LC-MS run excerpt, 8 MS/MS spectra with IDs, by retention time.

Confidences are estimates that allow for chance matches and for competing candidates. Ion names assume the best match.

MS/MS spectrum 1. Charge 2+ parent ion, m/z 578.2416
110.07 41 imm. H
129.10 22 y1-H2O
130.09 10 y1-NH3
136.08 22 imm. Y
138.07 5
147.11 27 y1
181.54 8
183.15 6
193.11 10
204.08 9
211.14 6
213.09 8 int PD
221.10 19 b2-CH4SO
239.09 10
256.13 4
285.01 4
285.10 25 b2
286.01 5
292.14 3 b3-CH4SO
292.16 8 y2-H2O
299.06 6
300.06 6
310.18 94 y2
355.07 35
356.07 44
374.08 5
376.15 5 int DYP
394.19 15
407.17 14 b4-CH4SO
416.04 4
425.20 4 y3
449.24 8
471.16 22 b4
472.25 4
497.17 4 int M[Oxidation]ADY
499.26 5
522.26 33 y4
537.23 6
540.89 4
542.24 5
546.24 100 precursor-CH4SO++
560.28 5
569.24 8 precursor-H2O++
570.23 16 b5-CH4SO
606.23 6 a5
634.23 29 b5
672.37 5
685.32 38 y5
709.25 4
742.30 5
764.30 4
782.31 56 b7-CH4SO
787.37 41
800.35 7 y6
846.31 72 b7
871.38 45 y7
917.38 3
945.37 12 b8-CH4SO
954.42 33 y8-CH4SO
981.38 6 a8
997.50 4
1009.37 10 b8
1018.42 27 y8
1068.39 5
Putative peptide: HM[Oxidation]ADYPDYK
Confidence: 0.99
Lower-ranked matches: -

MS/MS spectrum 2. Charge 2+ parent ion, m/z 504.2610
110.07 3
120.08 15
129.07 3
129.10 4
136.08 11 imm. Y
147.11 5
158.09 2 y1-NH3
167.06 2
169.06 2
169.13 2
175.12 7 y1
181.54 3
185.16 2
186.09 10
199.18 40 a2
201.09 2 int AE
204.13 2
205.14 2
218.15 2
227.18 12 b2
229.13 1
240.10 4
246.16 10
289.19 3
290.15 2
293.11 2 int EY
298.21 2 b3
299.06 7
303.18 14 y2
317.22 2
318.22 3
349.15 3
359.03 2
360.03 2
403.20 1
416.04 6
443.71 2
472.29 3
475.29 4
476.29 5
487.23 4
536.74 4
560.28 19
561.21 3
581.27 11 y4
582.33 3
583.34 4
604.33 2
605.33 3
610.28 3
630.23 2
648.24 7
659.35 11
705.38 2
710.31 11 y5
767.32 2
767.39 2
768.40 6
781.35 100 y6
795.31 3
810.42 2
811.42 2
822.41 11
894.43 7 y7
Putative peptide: LIAEYDQR
Confidence: 0.99
Lower-ranked matches: -

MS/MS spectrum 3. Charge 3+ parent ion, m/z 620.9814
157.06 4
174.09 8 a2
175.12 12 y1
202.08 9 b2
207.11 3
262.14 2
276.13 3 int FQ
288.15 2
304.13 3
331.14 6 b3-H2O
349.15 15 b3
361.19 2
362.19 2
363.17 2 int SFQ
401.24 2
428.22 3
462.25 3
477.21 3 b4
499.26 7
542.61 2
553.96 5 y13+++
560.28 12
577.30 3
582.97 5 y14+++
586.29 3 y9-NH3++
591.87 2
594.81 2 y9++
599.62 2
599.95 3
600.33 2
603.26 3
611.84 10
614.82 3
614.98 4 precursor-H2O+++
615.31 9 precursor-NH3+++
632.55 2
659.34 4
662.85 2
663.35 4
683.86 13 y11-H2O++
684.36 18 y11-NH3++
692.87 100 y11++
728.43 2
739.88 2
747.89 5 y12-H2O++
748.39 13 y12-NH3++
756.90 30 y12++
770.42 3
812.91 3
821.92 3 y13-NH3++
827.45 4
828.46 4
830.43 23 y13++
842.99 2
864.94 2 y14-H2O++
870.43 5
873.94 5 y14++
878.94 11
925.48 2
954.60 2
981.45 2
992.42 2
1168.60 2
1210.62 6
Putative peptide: NSFQPVNSLREEERR
Confidence: 0.90
Lower-ranked matches: -

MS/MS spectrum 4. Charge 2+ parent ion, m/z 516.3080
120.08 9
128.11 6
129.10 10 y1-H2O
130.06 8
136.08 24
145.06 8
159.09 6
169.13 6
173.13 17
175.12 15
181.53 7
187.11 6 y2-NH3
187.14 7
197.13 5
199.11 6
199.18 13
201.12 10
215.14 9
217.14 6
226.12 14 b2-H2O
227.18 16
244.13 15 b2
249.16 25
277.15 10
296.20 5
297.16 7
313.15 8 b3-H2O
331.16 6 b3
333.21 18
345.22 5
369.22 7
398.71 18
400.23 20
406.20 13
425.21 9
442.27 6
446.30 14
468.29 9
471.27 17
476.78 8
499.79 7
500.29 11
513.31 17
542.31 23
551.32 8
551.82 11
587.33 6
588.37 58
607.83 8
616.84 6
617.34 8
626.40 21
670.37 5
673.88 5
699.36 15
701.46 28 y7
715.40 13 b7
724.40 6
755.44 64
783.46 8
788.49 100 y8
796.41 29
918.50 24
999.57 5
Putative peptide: KDSVTAILGK
Confidence: 0.90
Lower-ranked matches: -
Apparently also in the isolation window: IYEILPQR [z=2] - y1 175.12, b2 277.15, y3 400.23, b3 406.20, y4 513.31, y5 626.40, y6 755.44, y7 918.50

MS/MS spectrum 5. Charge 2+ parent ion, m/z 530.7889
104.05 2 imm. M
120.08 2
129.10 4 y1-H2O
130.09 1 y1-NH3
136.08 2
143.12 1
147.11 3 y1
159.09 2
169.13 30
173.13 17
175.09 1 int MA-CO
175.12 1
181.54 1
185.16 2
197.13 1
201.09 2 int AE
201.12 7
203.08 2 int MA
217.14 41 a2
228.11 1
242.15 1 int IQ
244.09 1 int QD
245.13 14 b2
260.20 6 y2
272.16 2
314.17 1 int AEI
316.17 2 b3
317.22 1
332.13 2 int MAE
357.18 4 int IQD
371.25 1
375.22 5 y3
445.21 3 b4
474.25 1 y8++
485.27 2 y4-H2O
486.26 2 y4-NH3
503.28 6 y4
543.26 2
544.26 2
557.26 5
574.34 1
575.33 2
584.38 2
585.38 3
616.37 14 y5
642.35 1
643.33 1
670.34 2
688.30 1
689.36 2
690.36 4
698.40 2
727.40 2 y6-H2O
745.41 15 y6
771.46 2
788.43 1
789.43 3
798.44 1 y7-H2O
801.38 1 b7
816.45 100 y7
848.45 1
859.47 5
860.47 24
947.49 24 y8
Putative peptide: LMAEIQDLK
Confidence: 0.99
Lower-ranked matches: -

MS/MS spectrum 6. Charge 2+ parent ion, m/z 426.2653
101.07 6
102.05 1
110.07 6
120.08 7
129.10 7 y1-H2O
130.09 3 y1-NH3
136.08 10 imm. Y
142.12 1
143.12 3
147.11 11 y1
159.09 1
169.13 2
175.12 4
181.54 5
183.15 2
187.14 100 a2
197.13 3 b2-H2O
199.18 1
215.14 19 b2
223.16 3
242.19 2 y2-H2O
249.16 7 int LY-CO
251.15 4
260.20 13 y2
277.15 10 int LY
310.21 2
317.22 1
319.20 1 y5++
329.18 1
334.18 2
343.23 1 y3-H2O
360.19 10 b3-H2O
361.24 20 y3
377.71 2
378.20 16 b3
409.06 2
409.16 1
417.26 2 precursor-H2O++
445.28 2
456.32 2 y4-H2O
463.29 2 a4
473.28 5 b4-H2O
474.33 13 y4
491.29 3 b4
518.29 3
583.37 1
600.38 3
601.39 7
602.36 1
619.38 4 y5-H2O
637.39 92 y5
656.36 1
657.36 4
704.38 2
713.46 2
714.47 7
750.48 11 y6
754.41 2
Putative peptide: TLYLTLK
Confidence: 0.99
Lower-ranked matches: -

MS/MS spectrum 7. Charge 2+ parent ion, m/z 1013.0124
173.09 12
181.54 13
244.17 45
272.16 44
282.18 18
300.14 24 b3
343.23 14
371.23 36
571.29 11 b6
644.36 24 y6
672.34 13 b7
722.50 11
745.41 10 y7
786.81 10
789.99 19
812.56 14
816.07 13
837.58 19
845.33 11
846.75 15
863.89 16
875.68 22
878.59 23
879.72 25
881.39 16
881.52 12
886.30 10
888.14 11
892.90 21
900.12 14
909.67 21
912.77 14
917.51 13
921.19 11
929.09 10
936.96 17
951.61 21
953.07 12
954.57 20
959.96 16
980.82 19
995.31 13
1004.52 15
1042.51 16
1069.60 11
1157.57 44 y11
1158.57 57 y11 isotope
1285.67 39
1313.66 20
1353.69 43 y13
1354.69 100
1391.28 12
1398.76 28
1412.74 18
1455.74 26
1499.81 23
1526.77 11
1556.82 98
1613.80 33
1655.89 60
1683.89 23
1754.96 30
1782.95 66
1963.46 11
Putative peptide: MPALSATPVPADETPETGLK
Confidence: 0.90
Lower-ranked matches: -

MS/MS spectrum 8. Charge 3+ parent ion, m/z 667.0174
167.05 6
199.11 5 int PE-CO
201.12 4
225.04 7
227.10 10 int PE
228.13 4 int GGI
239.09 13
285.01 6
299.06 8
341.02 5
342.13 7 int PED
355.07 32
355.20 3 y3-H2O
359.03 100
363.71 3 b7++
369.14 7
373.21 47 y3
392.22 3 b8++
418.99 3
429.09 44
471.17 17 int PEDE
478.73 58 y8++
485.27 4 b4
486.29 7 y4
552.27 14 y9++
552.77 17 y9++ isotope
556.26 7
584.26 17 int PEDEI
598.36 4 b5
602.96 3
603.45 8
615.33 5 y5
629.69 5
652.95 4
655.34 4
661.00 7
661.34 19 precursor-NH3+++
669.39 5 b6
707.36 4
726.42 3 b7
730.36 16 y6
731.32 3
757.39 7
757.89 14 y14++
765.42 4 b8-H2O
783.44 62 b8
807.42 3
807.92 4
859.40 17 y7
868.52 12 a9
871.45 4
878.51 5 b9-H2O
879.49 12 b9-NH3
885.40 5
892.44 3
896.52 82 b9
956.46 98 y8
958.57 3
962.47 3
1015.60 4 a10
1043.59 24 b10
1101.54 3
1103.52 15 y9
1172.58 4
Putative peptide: KLQDLAGGIFPEDEIPEK
Confidence: 0.99
Lower-ranked matches: -

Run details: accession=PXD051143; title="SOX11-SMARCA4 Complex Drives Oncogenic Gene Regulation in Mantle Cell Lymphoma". This sample is of Homo sapiens origin. Proteins were digested with trypsin. How were the spectra acquired? On Orbitrap Fusion Lumos, using HCD.